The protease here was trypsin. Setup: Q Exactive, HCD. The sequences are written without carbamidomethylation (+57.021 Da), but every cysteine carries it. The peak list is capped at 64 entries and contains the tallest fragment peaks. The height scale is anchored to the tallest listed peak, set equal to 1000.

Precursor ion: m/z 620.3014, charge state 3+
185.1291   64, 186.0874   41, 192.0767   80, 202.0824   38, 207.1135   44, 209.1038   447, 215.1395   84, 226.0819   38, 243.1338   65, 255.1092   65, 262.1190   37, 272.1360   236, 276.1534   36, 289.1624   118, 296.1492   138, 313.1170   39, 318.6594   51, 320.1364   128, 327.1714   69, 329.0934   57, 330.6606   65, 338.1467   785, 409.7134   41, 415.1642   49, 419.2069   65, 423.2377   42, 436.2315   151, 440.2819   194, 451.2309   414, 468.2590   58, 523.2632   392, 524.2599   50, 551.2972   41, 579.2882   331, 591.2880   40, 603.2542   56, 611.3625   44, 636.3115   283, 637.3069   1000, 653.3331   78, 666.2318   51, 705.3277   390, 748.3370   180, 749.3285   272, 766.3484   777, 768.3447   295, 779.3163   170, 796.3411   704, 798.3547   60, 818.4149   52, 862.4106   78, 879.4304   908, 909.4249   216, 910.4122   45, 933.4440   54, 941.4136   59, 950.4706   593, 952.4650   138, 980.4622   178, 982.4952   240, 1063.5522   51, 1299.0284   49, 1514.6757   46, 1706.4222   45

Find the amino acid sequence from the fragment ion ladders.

Precursor: m/z 620.3014; charge: 3+; neutral mass: 1857.882 Da.

Take water plus a proton (19.018) as the start and read the y series from the C-terminus:
y2 289.1624: +270.1446 = a gap that may be N + R (this step gives no order)
y3 436.2315: +147.0691 = F
y4 523.2632: +87.0317 = S
y5 637.3069: +114.0437 = N
y6 766.3484: +129.0415 = E
y7 879.4304: +113.0820 = L/I
y8 950.4706: +71.0402 = A
y9 1063.5522: +113.0816 = L/I
MH+ minus the last y ion: 795.34 = a stretch that the mass alone does not identify

b series read N-terminus first; origin at a proton (1.007):
b2 209.1038: +208.0965 = a gap that may be A + H (this step gives no order)
b3 338.1467: +129.0429 = E
b4 451.2309: +113.0842 = L/I
b5 579.2882: +128.0573 = Q
b6 636.3115: +57.0233 = G
b7 796.3411: +160.0296 = C(+57.02)
b8 909.4249: +113.0838 = L/I
b9 980.4622: +71.0373 = A

Partial sequence: (208.0965 Da)ELQGCLALENSF(270.1446 Da). L stands for leucine or isoleucine, which have the same mass.

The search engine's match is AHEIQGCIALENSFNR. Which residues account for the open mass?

The gap of 208.0965 is AH, calculated 208.096.
The gap of 270.1446 is NR, calculated 270.144.
Its calculated mass is 1857.879 Da, and the precursor gives 1857.882.

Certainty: 0.99
Fragment ions: [(185.1291, "internal IA"), (186.0874, "internal QG"), (202.0824, "internal NS"), (209.1038, "b_2"), (215.1395, "internal EI-28"), (243.1338, "internal EI"), (262.1190, "internal FN"), (272.1360, "y_2-17"), (289.1624, "y_2"), (318.6594, "b_6^2+"), (320.1364, "b_3-18"), (338.1467, "b_3"), (419.2069, "y_3-17"), (423.2377, "a_4"), (436.2315, "y_3"), (451.2309, "b_4"), (523.2632, "y_4"), (551.2972, "a_5"), (579.2882, "b_5"), (636.3115, "b_6"), (637.3069, "y_5"), (748.3370, "y_6-18"), (749.3285, "y_6-17"), (766.3484, "y_6"), (768.3447, "a_7"), (779.3163, "b_7-17"), (796.3411, "b_7"), (862.4106, "y_7-17"), (879.4304, "y_7"), (909.4249, "b_8"), (933.4440, "y_8-17"), (950.4706, "y_8"), (952.4650, "a_9"), (980.4622, "b_9"), (1063.5522, "y_9")]